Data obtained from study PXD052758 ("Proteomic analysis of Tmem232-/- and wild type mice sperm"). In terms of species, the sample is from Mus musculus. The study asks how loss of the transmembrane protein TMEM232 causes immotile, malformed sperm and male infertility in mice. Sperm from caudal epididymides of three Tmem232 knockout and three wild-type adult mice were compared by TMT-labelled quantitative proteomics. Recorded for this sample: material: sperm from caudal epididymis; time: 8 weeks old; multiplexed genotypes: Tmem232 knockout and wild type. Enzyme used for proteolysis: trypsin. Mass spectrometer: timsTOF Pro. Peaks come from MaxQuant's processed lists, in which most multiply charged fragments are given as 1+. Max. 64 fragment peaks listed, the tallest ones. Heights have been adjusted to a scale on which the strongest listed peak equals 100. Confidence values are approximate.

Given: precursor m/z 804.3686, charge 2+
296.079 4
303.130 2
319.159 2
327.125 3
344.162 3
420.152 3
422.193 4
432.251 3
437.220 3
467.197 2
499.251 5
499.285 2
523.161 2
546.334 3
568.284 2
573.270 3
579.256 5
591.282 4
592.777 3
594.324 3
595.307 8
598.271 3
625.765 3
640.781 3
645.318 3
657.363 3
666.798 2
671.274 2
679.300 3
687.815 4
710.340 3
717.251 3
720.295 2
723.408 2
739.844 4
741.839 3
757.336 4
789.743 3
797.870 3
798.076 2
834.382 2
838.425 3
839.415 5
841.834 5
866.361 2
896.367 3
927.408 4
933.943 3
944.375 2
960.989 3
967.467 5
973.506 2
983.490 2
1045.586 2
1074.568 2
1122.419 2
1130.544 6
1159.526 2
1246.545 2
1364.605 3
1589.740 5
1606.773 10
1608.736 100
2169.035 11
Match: FSQDYEDKYLDGK
Confidence in the match: probable
Modifications: none
Calculated monoisotopic mass: 1606.7151 Da
Mass error: +4.7 ppm
Backbone bonds with an ion: 7 of 12
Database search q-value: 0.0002
Protein match: Mimecan (Ogn, Q62000)
Residues: 43-55
Observed mass: 1606.723 Da
Order not shown by the fragments: F1-D4, D11-K13
Assigned peaks: [(319.159, "y3"), (432.251, "y4"), (595.307, "y5"), (723.408, "y6"), (838.425, "y7"), (967.467, "y8"), (1130.544, "y9")]